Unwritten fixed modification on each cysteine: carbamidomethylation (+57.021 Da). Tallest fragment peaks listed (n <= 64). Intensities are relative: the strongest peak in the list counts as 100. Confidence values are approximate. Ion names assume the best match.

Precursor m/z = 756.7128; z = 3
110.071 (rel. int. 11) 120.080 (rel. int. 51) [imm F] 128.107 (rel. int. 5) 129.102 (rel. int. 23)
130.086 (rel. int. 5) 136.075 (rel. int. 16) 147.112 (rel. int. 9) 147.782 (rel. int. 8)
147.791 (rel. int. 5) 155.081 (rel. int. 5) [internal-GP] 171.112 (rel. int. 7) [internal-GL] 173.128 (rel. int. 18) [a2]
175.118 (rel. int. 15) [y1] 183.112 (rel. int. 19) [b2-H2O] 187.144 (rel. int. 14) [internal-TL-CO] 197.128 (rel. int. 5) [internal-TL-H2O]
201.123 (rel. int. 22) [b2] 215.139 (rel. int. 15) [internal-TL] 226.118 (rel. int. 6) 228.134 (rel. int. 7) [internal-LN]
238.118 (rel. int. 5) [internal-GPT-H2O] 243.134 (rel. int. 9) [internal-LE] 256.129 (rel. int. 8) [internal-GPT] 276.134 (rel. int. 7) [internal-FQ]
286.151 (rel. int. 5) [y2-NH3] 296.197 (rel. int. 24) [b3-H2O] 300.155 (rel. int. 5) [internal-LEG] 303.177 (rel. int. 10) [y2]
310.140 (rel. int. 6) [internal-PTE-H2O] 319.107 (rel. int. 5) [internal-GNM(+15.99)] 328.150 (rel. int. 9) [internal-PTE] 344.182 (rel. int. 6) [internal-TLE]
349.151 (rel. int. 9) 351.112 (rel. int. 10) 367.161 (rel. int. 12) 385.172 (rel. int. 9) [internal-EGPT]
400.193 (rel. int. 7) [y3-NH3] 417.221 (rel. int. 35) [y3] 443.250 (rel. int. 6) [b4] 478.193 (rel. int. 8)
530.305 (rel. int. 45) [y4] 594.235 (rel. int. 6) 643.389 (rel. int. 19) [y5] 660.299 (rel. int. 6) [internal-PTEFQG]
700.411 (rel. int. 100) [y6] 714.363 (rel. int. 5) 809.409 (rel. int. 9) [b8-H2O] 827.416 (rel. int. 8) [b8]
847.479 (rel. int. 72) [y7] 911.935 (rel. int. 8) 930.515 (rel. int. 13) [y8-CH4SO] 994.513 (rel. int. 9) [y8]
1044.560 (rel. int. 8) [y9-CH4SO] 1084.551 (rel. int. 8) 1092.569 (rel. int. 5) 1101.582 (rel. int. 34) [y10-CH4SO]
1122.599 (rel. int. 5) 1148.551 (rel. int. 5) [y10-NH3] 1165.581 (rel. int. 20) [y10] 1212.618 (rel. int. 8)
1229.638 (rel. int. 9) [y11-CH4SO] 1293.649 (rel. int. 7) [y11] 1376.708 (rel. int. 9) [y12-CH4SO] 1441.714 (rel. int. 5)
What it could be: {"VTLEGPTEFQGNM(+15.99)FGLLNQR as its M+1 isotope": "90%"}
Modifications: oxidation on M13 | Formula: C99H155N27O32S | Neutral mass: 2267.117 Da (M+1 peak)

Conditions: This sample is of Borreliella burgdorferi origin. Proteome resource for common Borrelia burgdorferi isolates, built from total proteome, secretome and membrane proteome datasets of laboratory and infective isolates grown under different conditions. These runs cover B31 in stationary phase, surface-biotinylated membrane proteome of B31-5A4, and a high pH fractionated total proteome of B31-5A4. Sample conditions: run type: fraction series; strain: B31-5A4; extract: total proteome, high pH reversed-phase fractionation; fraction: fraction 8.